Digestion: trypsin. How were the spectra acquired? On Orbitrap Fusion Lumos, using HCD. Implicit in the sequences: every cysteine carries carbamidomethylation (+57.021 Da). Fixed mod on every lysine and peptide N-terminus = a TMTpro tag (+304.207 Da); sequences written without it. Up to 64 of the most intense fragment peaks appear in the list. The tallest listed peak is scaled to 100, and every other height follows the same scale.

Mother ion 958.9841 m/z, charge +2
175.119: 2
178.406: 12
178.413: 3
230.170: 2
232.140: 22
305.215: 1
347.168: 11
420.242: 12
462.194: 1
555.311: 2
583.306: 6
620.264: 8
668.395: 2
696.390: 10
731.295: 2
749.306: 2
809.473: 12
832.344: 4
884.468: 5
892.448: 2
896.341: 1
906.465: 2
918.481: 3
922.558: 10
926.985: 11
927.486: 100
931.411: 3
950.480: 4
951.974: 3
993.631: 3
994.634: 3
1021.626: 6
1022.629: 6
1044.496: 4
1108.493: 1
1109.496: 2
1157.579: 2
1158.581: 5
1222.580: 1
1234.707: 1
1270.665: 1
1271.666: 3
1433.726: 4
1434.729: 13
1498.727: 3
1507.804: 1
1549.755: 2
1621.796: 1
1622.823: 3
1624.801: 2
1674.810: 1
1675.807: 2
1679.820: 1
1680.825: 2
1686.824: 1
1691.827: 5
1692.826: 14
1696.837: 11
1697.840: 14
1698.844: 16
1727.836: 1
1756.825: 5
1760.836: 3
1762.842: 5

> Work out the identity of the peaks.
175.119 y1; 232.140 y2; 305.215 tag ion; 347.168 y3; 420.242 b1; 462.194 y4; 555.311 a2; 583.306 b2; 620.264 y6; 668.395 a3; 696.390 b3; 731.295 y7-H2O; 749.306 y7; 809.473 b4; 832.344 y8-CH4SO; 896.341 y8; 922.558 b5; 926.985 p-CH4SO^2+; 931.411 y9-CH4SO; 993.631 a6; 994.634 a6 M+1; 1021.626 b6; 1022.629 b6 M+1; 1044.496 y10-CH4SO; 1108.493 y10; 1109.496 y10 M+1; 1157.579 y11-CH4SO; 1270.665 y12-CH4SO; 1433.726 y13-CH4SO

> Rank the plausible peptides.
DYLLLVM[+15.9949]EGTDDGR - 99%

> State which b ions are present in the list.
b1, b2, b3, b4, b5 and b6.

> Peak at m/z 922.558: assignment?
The signal at m/z 922.558 corresponds to b5, namely the first 5 residues (DYLLL), charge 1+.